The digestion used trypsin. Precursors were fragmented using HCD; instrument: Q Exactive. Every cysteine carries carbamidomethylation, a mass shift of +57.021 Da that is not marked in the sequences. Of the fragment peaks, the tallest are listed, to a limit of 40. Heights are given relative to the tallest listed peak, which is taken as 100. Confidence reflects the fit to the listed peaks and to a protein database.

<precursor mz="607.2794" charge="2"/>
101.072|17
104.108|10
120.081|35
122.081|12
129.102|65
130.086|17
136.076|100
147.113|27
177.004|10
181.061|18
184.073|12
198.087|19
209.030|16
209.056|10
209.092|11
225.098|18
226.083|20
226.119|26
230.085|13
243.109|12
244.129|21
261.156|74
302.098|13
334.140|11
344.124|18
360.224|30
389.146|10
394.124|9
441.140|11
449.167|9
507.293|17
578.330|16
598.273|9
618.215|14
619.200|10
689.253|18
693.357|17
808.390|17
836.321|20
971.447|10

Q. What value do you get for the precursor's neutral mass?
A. 1212.544 Da = 2 × (m/z − 1.00728).

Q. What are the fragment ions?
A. 147.113 y1, 261.156 y2, 360.224 y3, 507.293 y4, 578.330 y5, 693.357 y6, 808.390 y7, 971.447 y8, 243.109 b2, 129.102 y1-H2O, 130.086 y1-NH3, 244.129 y2-NH3, 225.098 b2-H2O, 226.083 b2-NH3, 389.146 b3-NH3, 618.215 b5-H2O, 619.200 b5-NH3, 689.253 b6-H2O, 836.321 b7-H2O, 101.072 a1, 598.273 p-H2O^2, 302.098 int. DDA, 334.140 int. DAF, 394.124 int. YDD, 449.167 int. DDAF, 120.081 imm. F, 136.076 imm. Y

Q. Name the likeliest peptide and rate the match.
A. QNYDDAFVNK - 0.99

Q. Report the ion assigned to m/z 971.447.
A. The peak at m/z 971.447 is the ion y8, which here means the last 8 residues (YDDAFVNK), charge 1+.

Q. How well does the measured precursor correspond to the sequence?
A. Theoretical m/z = 607.2778, thus error = +2.6 ppm.

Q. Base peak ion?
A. m/z 136.076 is identified as imm. Y, representing the immonium ion of tyrosine.